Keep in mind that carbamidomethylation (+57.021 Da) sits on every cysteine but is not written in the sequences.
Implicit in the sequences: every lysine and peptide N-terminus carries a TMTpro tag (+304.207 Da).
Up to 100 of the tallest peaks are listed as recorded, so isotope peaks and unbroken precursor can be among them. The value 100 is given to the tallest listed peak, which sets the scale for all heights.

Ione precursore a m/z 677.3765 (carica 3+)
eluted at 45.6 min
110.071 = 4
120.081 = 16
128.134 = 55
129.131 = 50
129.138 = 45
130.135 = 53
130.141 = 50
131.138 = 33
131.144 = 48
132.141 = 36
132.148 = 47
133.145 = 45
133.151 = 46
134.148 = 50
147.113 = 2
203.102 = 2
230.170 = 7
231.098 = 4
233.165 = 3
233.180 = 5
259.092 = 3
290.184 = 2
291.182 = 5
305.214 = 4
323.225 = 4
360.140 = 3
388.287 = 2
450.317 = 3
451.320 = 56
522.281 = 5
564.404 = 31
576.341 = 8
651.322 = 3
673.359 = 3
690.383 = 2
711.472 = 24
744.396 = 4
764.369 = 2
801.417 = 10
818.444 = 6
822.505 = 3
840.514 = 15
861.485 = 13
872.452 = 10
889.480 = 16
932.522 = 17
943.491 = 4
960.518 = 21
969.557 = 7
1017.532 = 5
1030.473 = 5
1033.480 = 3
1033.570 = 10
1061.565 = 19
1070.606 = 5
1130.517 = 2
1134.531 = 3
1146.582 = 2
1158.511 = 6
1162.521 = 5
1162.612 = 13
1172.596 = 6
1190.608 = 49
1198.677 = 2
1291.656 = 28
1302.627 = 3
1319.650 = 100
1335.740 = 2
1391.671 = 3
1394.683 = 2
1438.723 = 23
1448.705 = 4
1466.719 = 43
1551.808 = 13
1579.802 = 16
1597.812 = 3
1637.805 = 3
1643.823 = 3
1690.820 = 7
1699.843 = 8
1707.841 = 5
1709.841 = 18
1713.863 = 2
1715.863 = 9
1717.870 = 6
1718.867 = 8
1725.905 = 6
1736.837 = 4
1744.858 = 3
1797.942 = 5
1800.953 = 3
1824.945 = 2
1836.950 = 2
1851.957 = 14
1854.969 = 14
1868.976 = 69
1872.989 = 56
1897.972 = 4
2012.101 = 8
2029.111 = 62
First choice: RDNAGAATEEFIK
Probability correct: 0.99
Lower-ranked matches: none
Modifications: only the fixed ones; Intensity explained: 75%; Cleavages seen: 10 of 12; From protein: Fructose-bisphosphate aldolase C (Aldoc, P09117); Protein's organism: Rattus norvegicus; Neutral mass: 2029.108 Da; Termini: one end was not made by the enzyme
Annotated peaks:
  120.081 F immonium
  128.134 reporter
  129.131 reporter
  129.138 reporter
  130.135 reporter
  130.141 reporter
  131.138 reporter
  131.144 reporter
  132.141 reporter
  132.148 reporter
  133.145 reporter
  133.151 reporter
  134.148 reporter
  203.102 int(TE-CO)
  231.098 int(TE)
  259.092 int(EE)
  305.214 tag ion
  360.140 int(TEE)
  451.320 y1
  522.281 b8-H2O++
  564.404 y2
  576.341 b2
  651.322 b10-H2O++
  673.359 b3-NH3
  690.383 b3
  711.472 y3
  744.396 b4-NH3
  801.417 b5-NH3
  818.444 b5
  822.505 y4-H2O
  840.514 y4
  861.485 a6
  872.452 b6-NH3
  889.480 b6
  932.522 a7
  943.491 b7-NH3
  960.518 b7
  969.557 y5
  1033.570 a8
  1061.565 b8
  1070.606 y6
  1162.612 a9
  1172.596 b9-H2O
  1190.608 b9
  1291.656 a10
  1302.627 b10-NH3
  1319.650 b10
  1438.723 a11
  1448.705 b11-H2O
  1466.719 b11
  1551.808 y12-H2O
  1579.802 b12

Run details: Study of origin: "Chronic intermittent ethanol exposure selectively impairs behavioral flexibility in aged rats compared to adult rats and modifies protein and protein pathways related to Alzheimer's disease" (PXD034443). Source species: Rattus norvegicus. Experimental condition: material: hippocampus; time: aged (70 weeks old at start); tmt mix: ethanol gavage and water gavage rats; fraction: 19. Proteins were cut into peptides with trypsin. Data were collected on Q Exactive HF.